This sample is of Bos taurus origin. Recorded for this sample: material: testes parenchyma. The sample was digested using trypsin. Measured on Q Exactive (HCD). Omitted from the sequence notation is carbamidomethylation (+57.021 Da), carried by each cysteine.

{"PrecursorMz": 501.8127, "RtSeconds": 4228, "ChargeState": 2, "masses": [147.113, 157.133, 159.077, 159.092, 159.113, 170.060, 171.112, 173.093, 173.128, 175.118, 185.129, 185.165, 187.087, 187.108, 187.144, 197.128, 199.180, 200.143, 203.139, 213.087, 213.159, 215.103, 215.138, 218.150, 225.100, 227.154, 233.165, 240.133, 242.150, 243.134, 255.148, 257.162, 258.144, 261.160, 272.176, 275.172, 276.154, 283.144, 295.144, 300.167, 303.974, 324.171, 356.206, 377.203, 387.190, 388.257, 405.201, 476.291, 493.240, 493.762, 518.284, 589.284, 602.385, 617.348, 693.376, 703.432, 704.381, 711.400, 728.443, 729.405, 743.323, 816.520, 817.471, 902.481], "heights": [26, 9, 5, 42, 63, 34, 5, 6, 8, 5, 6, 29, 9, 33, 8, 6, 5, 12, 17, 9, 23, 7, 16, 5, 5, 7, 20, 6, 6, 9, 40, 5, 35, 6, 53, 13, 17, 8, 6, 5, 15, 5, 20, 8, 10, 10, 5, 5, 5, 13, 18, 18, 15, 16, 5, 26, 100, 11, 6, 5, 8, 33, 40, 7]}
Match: SVLTTLIQK
Conf.: confident, 99%
Calculated mass: 1001.6121 Da | Matched intensity: 26% | Cleavages seen: 6 of 8 | Taxon: Bos taurus | Observed mass: 1001.611 Da | Residues whose order the peaks leave open: S1-V2, T5-L6
Fragment matches: y1 at 147.113, a2 at 159.113, b2 at 187.108, y2-H2O at 257.162, y2-NH3 at 258.144, y2 at 275.172, y3 at 388.257, y5 at 602.385, y6 at 703.432, b7 at 728.443, y7 at 816.520
Looks chimeric with: WLSVLEEK (2+, m/z 502.28): y2 at 276.154, y3 at 405.201, y4 at 518.284, y5 at 617.348, y6 at 704.381, y7 at 817.471